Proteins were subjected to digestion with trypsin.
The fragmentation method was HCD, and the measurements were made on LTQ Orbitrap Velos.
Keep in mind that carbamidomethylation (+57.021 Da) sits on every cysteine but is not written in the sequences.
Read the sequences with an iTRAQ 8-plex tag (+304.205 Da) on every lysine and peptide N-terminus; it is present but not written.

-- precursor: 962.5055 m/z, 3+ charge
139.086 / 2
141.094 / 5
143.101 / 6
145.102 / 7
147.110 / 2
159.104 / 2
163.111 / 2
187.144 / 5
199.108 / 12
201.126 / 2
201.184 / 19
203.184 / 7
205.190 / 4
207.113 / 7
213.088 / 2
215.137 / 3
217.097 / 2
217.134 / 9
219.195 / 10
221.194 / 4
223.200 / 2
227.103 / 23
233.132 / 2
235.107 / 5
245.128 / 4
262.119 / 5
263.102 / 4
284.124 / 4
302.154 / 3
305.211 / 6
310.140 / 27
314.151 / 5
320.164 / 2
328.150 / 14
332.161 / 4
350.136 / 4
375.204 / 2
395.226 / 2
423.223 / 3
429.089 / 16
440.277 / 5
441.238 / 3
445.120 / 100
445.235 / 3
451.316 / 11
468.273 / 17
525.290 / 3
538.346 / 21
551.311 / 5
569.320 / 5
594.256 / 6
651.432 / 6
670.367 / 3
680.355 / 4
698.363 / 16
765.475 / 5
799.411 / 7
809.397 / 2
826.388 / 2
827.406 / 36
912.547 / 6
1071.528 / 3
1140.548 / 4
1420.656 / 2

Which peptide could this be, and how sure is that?
YTEEPFSFDLPETLFNISK
How sure: 0.99

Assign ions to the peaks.
305.211: tag ion, 310.140: internal PET-H2O, 314.151: internal PFS-H2O, 328.150: internal PET, 332.161: internal PFS, 350.136: internal SFD, 375.204: internal LFN, 440.277: a1+, 441.238: internal LPET, 451.316: y1+, 468.273: b1+, 538.346: y2+, 551.311: b2-H2O+, 569.320: b2+, 594.256: internal PFSFD, 651.432: y3+, 670.367: a3+, 680.355: b3-H2O+, 698.363: b3+, 765.475: y4+, 799.411: a4+, 809.397: b4-H2O+, 827.406: b4+, 912.547: y5+, 1071.528: b6+, 1140.548: b7-H2O+, 1420.656: b9+

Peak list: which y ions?
y1, y2, y3, y4 and y5.

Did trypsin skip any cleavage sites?
None were missed.

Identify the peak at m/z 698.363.
You are looking at b3+ at m/z 698.363, which corresponds to the first 3 residues (YTE), charge 1+.

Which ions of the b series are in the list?
b1, b2, b3, b4, b6 and b9.